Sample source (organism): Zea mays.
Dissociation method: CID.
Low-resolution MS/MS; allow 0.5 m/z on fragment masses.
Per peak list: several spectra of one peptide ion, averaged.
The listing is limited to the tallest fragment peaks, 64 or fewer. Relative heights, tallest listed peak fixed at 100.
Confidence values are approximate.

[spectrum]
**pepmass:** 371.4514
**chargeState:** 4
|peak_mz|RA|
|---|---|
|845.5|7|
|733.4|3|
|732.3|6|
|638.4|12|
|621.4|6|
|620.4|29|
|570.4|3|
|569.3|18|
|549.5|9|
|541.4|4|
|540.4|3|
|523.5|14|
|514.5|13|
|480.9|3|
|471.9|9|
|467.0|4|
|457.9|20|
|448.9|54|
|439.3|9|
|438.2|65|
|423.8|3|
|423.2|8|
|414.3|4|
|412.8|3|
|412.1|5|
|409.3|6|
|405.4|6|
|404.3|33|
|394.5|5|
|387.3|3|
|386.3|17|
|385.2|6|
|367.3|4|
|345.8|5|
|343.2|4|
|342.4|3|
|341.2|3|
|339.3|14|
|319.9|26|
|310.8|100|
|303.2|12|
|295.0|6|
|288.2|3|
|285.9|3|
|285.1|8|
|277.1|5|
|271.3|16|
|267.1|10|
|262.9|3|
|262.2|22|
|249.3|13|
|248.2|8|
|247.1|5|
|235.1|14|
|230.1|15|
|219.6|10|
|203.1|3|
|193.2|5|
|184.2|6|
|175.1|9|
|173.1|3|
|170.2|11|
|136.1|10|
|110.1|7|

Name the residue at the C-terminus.
The residue is arginine (R).

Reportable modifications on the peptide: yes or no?
Yes: a TMT 6/10/11-plex tag on the N-terminus.

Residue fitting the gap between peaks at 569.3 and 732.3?
The two peaks differ by 163.0; this matches tyrosine (Y), residue mass 163.1.

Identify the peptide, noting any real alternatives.
(tmt)-HAMYLPHTAGR
Reliability: 0.99

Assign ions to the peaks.
175.1 y1 | 303.2 y3 | 404.3 y4 | 271.3 y5++ | 638.4 y6 | 319.9 y6++ | 457.9 y8++ | 523.5 y9++ | 184.2 b1++ | 438.2 b2 | 219.6 b2++ | 569.3 b3 | 732.3 b4 | 845.5 b5 | 423.2 b5++ | 471.9 b6++ | 540.4 b7++ | 386.3 y4-H2O | 262.2 y5-H2O++ | 310.8 y6-H2O++ | 448.9 y8-H2O++ | 514.5 y9-H2O++ | 339.3 a1 | 110.1 imm. H | 136.1 imm. Y | 387.3 y4-H2O M+1 | 405.4 y4 M+1 | 439.3 b2 M+1 | 570.4 b3 M+1

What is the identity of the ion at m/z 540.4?
m/z 540.4 is b7++: the first 7 residues (HAMYLPH), charge 2+.

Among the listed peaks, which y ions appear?
y1, y3, y4, y5, y6, y8 and y9.